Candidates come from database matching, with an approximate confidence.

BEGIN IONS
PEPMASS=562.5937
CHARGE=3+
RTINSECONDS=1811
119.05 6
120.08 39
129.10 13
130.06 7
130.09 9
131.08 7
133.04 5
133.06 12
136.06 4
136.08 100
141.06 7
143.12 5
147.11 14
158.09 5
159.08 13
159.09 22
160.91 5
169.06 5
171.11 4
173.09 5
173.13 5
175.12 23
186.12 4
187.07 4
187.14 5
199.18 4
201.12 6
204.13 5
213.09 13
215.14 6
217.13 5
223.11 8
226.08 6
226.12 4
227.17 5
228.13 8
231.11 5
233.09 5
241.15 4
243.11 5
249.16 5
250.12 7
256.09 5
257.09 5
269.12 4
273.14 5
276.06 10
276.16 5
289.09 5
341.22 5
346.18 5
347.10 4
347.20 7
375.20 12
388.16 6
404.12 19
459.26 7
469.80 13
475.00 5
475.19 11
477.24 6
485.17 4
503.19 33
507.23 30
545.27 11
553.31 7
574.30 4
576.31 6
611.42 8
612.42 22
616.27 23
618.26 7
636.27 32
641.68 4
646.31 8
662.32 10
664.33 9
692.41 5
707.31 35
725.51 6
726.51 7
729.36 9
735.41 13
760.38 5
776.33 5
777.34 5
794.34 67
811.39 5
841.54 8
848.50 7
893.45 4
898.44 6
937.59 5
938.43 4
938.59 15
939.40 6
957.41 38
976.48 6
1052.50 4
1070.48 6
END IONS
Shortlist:
1. DC(+57.02)AGVILYSAEC(+57.02)ATR (0.99)
PTMs: carbamidomethylation on C2 and carbamidomethylation on C12
Precursor mass error: +2.6 ppm
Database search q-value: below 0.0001
Measured neutral mass: 1684.759 Da
Order not fixed by the main ion series: D1-C2
Fragment annotation:
131.08  int. SA-CO
133.04  imm(C(cam))
136.08  imm(Y)
141.06  int. SA-H2O
158.09  y(1)-NH3
159.08  int. SA
173.09  int. AT
175.12  y(1)
199.18  int. IL-CO
227.17  int. IL
228.13  int. AGV
276.06  b(2)
276.16  y(2)
289.09  int. C(+57.02)AG
341.22  int. AGVI
347.10  b(3)
347.20  y(3)
388.16  int. C(+57.02)AGV
404.12  b(4)
475.19  a(5)
485.17  b(5)-H2O
503.19  b(5)
507.23  y(4)
616.27  b(6)
618.26  y(5)-H2O
636.27  y(5)
707.31  y(6)
729.36  b(7)
776.33  y(7)-H2O
794.34  y(7)
939.40  y(8)-H2O
957.41  y(8)
1070.48  y(9)

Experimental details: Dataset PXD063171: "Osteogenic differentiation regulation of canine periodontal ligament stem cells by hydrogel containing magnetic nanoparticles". Sample organism: Canis lupus lupus. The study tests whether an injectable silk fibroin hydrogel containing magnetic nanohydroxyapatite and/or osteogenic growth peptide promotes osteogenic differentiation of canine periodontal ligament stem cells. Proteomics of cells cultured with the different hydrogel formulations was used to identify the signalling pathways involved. Conditions of this sample: material: periodontal ligament stem cells. Proteins were cut into peptides with trypsin. Acquisition was done on Q Exactive.